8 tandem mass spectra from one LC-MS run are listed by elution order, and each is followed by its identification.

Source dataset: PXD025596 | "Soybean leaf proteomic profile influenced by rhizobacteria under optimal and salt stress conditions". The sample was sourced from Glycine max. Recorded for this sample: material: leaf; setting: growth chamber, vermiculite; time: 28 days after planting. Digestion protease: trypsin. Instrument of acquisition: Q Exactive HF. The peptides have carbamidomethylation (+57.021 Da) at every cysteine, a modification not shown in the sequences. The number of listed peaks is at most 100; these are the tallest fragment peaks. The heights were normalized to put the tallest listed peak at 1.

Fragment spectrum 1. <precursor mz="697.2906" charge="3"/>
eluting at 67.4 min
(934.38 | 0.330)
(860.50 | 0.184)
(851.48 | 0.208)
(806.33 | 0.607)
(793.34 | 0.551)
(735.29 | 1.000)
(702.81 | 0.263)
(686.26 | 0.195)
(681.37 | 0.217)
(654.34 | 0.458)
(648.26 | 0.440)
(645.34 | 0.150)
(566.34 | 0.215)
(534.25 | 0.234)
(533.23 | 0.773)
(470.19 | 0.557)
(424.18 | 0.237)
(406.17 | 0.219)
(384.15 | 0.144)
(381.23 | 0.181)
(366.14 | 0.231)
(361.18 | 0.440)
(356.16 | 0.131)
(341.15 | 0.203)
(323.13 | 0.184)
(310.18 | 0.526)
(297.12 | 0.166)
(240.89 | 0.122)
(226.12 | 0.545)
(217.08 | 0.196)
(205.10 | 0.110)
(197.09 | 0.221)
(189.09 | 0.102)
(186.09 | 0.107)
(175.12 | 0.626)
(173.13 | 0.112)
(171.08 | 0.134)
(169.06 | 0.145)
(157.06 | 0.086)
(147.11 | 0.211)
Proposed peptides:
  SEPQDEPPEFGAASDGDADR (confidence 0.90)
Intensity explained: 54%
Bond coverage: 8 of 19
Fragment ions: {"175.12": "y1", "189.09": "a2", "205.10": "int(FG)", "217.08": "b2", "226.12": "int(PQ)", "341.15": "int(PQD)", "361.18": "y3", "424.18": "b4-H2O", "470.19": "int(EPQD)", "533.23": "y5", "648.26": "y6", "686.26": "b6", "702.81": "y14++", "735.29": "y7", "806.33": "y8"}

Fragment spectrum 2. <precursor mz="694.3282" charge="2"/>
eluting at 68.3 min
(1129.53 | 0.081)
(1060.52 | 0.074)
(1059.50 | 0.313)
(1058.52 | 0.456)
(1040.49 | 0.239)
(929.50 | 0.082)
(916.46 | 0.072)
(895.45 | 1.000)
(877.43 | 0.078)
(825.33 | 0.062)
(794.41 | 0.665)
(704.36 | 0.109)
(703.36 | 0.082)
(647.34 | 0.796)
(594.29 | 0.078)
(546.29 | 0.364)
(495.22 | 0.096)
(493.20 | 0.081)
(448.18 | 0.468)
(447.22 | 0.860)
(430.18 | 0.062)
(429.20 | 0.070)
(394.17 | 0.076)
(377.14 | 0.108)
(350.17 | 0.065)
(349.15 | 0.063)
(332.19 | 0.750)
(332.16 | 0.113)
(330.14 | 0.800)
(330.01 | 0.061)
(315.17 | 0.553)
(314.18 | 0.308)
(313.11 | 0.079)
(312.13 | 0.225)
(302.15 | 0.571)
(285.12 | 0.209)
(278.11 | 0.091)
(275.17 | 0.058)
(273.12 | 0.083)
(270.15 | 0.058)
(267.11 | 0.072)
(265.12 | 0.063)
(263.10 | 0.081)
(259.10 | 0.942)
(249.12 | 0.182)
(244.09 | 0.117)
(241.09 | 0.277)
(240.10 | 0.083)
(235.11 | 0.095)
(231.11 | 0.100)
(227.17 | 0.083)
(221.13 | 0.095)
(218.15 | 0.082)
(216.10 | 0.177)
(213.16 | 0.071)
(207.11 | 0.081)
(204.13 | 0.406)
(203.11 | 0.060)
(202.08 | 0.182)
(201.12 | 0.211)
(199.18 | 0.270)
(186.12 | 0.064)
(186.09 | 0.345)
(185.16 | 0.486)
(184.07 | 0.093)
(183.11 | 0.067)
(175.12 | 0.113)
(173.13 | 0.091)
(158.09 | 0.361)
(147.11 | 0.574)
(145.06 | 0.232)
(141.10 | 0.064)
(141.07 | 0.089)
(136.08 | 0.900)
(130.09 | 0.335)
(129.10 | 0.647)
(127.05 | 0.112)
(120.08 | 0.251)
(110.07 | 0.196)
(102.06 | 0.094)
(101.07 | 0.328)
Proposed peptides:
  GSNAYTFTVDQGK (confidence 0.99)
Intensity explained: 78%
Bond coverage: 11 of 12
Fragment ions: {"101.07": "imm(Q)", "120.08": "imm(F)", "127.05": "b2-H2O", "129.10": "y1-H2O", "130.09": "y1-NH3", "136.08": "imm(Y)", "145.06": "b2", "147.11": "y1", "158.09": "int(NA-CO)", "173.13": "int(TV-CO)", "183.11": "int(TV-H2O)", "184.07": "int(SN-H2O)", "186.09": "int(NA)", "186.12": "y2-H2O", "201.12": "int(TV)", "202.08": "int(SN)", "204.13": "y2", "207.11": "int(AY-CO)", "216.10": "int(DQ-CO)", "221.13": "int(TF-CO)", "231.11": "a3", "235.11": "int(AY)", "241.09": "b3-H2O", "244.09": "int(DQ)", "249.12": "int(TF)", "259.10": "b3", "265.12": "int(YT)", "273.12": "int(SNA)", "302.15": "a4", "312.13": "b4-H2O", "313.11": "b4-NH3", "314.18": "y3-H2O", "315.17": "y3-NH3", "330.14": "b4", "332.16": "int(TFT-H2O)", "332.19": "y3", "349.15": "int(NAY)", "350.17": "int(TFT)", "429.20": "y4-H2O", "447.22": "y4", "493.20": "b5", "546.29": "y5", "647.34": "y6", "794.41": "y7", "877.43": "y8-H2O", "895.45": "y8", "1058.52": "y9"}

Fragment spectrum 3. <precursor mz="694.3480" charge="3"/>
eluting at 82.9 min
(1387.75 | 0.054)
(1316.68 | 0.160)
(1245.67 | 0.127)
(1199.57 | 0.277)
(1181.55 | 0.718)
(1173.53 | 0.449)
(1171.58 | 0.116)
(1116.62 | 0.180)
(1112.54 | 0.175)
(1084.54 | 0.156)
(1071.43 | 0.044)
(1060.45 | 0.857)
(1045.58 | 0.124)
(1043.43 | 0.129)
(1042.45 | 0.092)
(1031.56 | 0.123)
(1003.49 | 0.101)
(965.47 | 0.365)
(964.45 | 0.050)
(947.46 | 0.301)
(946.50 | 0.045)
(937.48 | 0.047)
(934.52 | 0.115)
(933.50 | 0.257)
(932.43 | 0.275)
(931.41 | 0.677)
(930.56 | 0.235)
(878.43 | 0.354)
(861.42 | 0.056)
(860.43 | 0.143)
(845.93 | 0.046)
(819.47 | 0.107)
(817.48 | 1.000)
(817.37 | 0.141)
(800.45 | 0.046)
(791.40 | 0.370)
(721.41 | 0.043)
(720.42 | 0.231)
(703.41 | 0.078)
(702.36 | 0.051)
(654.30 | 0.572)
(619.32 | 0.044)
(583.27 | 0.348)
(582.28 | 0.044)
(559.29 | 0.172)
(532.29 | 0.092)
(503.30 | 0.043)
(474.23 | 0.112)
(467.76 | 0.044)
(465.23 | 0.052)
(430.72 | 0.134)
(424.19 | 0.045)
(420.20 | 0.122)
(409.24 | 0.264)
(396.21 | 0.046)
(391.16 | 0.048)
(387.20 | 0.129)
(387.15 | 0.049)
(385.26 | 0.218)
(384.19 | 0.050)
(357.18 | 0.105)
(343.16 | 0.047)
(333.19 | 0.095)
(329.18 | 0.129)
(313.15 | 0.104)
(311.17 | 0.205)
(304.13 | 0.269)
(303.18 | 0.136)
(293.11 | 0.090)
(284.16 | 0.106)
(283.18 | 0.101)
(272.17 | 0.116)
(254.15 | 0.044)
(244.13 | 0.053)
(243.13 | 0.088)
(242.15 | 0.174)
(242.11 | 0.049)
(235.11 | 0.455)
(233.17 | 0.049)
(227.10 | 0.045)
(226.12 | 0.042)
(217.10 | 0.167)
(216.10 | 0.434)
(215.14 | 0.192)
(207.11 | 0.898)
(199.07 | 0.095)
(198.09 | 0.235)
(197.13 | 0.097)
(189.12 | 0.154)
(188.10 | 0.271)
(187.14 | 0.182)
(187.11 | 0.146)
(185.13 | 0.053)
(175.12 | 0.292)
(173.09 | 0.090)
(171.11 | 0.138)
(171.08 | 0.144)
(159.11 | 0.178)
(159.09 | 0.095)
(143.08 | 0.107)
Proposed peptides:
  AYESATAAAEADLPPTHPIR (confidence 0.99)
Intensity explained: 27%
Bond coverage: 11 of 19
Fragment ions: {"175.12": "y1", "207.11": "a2", "217.10": "b2-H2O", "226.12": "int(ATA-H2O)", "235.11": "b2", "244.13": "int(ATA)", "303.18": "y5-H2O++", "343.16": "int(AAAE)", "385.26": "y3", "387.15": "int(AEAD)", "409.24": "y7++", "720.42": "y6", "800.45": "y7-NH3", "817.48": "y7", "930.56": "y8", "1045.58": "y9", "1116.62": "y10", "1245.67": "y11", "1316.68": "y12", "1387.75": "y13"}
Probably co-isolated: RFVESTASSFSVA (2+), giving y2 189.12, b4 532.29, b5 619.32, b7 791.40, b8 878.43, b9 965.47, b10 1112.54, b11 1199.57

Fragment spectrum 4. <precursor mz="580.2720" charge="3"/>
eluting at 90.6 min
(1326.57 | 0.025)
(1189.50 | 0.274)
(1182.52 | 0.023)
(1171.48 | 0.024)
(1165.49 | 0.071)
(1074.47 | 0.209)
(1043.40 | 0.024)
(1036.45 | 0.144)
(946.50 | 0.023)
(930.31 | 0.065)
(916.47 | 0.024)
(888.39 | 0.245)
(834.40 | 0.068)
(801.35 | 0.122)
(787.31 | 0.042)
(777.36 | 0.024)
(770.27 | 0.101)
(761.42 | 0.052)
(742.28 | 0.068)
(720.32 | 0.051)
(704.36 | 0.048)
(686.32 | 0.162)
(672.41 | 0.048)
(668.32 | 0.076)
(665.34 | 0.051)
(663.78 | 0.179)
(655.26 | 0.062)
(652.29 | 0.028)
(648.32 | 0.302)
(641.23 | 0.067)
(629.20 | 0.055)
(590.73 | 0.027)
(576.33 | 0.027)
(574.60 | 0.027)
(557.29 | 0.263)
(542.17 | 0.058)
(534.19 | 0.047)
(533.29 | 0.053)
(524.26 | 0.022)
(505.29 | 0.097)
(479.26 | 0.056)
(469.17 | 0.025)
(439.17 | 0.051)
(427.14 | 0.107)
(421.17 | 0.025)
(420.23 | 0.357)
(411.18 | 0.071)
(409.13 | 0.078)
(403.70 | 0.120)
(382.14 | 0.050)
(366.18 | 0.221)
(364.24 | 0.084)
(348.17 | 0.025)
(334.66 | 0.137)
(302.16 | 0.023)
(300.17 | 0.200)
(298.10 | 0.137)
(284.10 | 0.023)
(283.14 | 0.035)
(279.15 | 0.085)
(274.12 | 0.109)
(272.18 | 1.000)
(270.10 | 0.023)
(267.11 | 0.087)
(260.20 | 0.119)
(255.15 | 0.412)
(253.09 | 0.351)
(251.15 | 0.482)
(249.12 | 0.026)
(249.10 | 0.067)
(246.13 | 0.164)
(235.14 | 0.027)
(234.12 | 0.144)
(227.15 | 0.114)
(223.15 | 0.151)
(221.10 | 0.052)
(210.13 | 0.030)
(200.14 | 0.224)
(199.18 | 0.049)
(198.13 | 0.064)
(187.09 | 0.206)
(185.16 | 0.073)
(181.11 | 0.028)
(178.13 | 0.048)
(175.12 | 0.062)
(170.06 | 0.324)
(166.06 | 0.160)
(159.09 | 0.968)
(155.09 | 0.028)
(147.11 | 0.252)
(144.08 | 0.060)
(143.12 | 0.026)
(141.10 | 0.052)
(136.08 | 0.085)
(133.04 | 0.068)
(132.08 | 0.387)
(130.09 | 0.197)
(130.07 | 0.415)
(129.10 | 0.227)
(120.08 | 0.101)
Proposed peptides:
  WILHDWSDEHCIK (confidence 0.99)
Intensity explained: 59%
Bond coverage: 11 of 12
Fragment ions: {"129.10": "y1-H2O", "130.09": "y1-NH3", "133.04": "imm(C(cam))", "147.11": "y1", "159.09": "imm(W)", "223.15": "int(LH-CO)", "249.10": "int(EH-H2O)", "251.15": "int(LH)", "253.09": "int(HD)", "260.20": "y2", "267.11": "int(EH)", "270.10": "int(HC-CO)", "272.18": "a2", "274.12": "int(WS)", "279.15": "y4++", "298.10": "int(HC)", "300.17": "b2", "334.66": "y5-H2O++", "364.24": "int(ILH)", "366.18": "int(LHD)", "382.14": "int(DEH)", "409.13": "int(EHC-H2O)", "411.18": "int(HCI)", "420.23": "y3", "427.14": "int(EHC)", "439.17": "int(HDW)", "469.17": "int(SDEH)", "479.26": "int(ILHD)", "542.17": "int(DEHC)", "557.29": "y4", "574.60": "precursor-NH3+++", "655.26": "y10-NH3++", "663.78": "y10++", "665.34": "b5", "668.32": "y5-H2O", "686.32": "y5", "720.32": "y11++", "801.35": "y6", "888.39": "y7", "1074.47": "y8", "1171.48": "y9-H2O", "1182.52": "b9", "1189.50": "y9"}

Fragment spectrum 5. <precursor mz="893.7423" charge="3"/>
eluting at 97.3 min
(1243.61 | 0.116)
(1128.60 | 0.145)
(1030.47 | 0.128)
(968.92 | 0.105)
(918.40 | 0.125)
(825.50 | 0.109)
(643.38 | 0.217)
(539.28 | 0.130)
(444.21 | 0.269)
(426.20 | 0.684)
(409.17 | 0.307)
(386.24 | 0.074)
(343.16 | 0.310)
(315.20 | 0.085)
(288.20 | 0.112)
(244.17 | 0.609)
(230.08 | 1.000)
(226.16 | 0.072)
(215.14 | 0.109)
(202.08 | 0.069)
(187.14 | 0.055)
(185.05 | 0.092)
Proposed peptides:
  DNLTLWTSDM[Oxidation]QDDGADEIKEAAPK (confidence 0.90)
Intensity explained: 85%
Bond coverage: 11 of 23
Fragment ions: {"187.14": "int(LT-CO)", "202.08": "a2", "215.14": "int(LT)", "226.16": "y2-H2O", "230.08": "b2", "244.17": "y2", "315.20": "y3", "343.16": "b3", "386.24": "y4", "426.20": "b4-H2O", "444.21": "b4", "539.28": "b5-H2O", "643.38": "y6", "918.40": "y17++", "968.92": "y18++", "1128.60": "y11", "1243.61": "y12"}

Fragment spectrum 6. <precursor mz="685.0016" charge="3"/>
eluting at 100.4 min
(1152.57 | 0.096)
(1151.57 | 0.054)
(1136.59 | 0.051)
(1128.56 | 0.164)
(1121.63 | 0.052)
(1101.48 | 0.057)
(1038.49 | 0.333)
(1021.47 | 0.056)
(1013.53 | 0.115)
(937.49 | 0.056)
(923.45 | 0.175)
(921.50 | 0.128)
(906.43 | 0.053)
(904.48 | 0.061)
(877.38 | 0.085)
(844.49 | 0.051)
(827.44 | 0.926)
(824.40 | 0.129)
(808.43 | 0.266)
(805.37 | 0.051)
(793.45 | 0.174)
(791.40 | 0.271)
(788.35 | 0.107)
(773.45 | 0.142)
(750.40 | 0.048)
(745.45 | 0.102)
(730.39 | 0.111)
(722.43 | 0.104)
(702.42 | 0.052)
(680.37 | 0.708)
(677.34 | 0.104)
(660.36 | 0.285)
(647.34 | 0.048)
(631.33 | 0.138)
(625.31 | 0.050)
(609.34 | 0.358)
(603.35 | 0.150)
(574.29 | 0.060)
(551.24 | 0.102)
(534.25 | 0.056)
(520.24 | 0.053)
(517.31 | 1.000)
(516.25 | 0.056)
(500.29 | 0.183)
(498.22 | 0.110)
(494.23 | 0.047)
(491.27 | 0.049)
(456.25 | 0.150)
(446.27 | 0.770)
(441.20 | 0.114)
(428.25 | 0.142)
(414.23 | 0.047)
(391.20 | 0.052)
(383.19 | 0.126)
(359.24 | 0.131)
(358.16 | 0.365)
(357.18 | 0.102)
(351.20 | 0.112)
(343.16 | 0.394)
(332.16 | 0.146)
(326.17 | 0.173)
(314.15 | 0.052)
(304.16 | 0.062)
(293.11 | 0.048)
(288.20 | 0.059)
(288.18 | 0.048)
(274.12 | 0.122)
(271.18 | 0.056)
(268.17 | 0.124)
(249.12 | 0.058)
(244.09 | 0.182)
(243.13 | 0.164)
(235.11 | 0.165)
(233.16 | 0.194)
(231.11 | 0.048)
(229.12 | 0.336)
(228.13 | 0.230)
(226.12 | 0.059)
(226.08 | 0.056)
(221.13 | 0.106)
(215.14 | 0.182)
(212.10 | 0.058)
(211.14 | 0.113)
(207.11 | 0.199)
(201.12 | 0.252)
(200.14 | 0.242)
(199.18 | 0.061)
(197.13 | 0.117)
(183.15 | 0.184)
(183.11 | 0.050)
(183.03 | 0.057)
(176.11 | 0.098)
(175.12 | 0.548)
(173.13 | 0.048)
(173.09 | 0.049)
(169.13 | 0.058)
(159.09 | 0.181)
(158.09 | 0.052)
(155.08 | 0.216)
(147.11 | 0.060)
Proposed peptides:
  VENLYEGPLDDQYASAIR (confidence 0.99)
Intensity explained: 42%
Bond coverage: 13 of 17
Fragment ions: {"158.09": "y1-NH3", "175.12": "y1", "201.12": "a2", "229.12": "b2", "268.17": "int(GPL)", "271.18": "y2-NH3", "288.20": "y2", "326.17": "int(PLD)", "343.16": "b3", "357.18": "int(ENL)", "359.24": "y3", "383.19": "int(GPLD)", "391.20": "int(NLY)", "441.20": "int(PLDD)", "446.27": "y4", "500.29": "y5-NH3", "517.31": "y5", "680.37": "y6", "788.35": "b7-NH3", "791.40": "y7-NH3", "805.37": "b7", "808.43": "y7", "906.43": "y8-NH3", "923.45": "y8", "1021.47": "y9-NH3", "1038.49": "y9", "1151.57": "y10"}
Probably co-isolated: LEDWPVMPVER (2+), giving b2 243.13, y2 304.16, b3 358.16, y5 631.33, y6 730.39, y7 827.44, y8 1013.53, y9 1128.56

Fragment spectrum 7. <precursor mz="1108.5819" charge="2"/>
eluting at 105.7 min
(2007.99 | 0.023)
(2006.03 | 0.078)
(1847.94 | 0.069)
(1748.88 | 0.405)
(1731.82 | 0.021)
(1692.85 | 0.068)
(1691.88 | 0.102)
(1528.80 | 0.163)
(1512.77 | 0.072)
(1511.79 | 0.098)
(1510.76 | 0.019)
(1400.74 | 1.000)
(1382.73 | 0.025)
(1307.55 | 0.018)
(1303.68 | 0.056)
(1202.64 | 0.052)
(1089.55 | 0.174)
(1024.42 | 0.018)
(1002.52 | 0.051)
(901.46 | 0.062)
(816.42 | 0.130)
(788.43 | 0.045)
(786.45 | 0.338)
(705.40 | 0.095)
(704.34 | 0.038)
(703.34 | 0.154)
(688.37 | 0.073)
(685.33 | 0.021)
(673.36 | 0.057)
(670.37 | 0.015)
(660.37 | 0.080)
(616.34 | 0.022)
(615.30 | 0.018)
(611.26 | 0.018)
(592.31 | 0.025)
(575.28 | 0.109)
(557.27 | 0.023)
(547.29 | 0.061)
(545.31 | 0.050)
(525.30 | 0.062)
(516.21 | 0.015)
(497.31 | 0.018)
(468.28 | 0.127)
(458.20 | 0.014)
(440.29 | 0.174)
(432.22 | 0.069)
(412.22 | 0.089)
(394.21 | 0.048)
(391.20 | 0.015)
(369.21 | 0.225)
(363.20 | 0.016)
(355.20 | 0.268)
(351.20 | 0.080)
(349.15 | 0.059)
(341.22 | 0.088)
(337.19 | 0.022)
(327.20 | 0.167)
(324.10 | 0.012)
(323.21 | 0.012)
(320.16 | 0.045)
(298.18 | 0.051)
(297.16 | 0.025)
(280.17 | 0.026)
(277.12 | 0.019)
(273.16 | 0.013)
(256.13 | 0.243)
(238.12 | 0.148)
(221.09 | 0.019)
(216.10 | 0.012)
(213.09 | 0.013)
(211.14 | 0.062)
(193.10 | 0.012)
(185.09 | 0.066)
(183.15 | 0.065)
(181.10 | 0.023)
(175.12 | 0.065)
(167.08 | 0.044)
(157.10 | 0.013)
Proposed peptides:
  IPSAVGYQPTLSTDLGALQER (confidence 0.99)
Intensity explained: 82%
Bond coverage: 17 of 20
Fragment ions: {"157.10": "int(VG)", "167.08": "int(PS-H2O)", "175.12": "y1", "183.15": "a2", "185.09": "int(PS)", "193.10": "int(GY-CO)", "211.14": "b2", "221.09": "int(GY)", "238.12": "int(PSA-H2O)", "256.13": "int(PSA)", "280.17": "b3-H2O", "298.18": "b3", "320.16": "int(VGY)", "341.22": "a4", "349.15": "int(GYQ)", "351.20": "b4-H2O", "355.20": "int(PSAV)", "369.21": "b4", "391.20": "int(AVGY)", "412.22": "int(PSAVG)", "432.22": "y3", "440.29": "a5", "468.28": "b5", "497.31": "a6", "525.30": "b6", "545.31": "y4", "575.28": "int(PSAVGY)", "615.30": "int(PTLSTD)", "616.34": "y5", "660.37": "a7", "673.36": "y6", "688.37": "b7", "786.45": "y7", "788.43": "a8", "816.42": "b8", "1002.52": "y9", "1089.55": "y10", "1202.64": "y11", "1303.68": "y12", "1382.73": "y13-H2O", "1400.74": "y13", "1511.79": "y14-NH3", "1528.80": "y14", "1691.88": "y15", "1748.88": "y16", "1847.94": "y17", "2006.03": "y19"}

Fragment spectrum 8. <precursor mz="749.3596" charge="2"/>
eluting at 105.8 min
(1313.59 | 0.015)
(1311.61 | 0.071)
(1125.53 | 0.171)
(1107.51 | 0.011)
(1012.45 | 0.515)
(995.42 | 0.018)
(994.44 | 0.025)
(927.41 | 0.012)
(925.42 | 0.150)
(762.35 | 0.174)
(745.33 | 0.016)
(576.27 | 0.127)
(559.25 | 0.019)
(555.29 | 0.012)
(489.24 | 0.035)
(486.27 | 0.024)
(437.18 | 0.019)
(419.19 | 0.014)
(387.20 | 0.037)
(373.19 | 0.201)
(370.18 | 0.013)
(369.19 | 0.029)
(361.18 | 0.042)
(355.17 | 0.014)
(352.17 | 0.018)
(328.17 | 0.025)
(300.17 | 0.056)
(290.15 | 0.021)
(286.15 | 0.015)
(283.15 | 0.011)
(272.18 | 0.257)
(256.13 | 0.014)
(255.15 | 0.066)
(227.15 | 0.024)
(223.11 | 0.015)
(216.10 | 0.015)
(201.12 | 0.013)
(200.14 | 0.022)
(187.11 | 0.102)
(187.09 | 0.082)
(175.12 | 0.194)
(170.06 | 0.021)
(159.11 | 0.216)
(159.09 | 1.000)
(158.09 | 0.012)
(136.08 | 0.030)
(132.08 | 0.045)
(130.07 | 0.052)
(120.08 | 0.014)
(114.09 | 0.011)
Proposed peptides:
  SVWISYWSQADR (confidence 0.99)
Intensity explained: 88%
Bond coverage: 10 of 11
Fragment ions: {"136.08": "imm(Y)", "158.09": "y1-NH3", "159.09": "imm(W)", "159.11": "a2", "175.12": "y1", "187.11": "b2", "201.12": "int(IS)", "216.10": "int(SQ)", "272.18": "int(WI-CO)", "286.15": "int(VW)", "290.15": "y2", "300.17": "int(WI)", "355.17": "b3-H2O", "361.18": "y3", "369.19": "int(WIS-H2O)", "373.19": "b3", "387.20": "int(WIS)", "437.18": "int(SYW)", "486.27": "b4", "489.24": "y4", "555.29": "b5-H2O", "559.25": "y5-NH3", "576.27": "y5", "745.33": "y6-NH3", "762.35": "y6", "925.42": "y7", "994.44": "y8-H2O", "995.42": "y8-NH3", "1012.45": "y8", "1125.53": "y9", "1311.61": "y10"}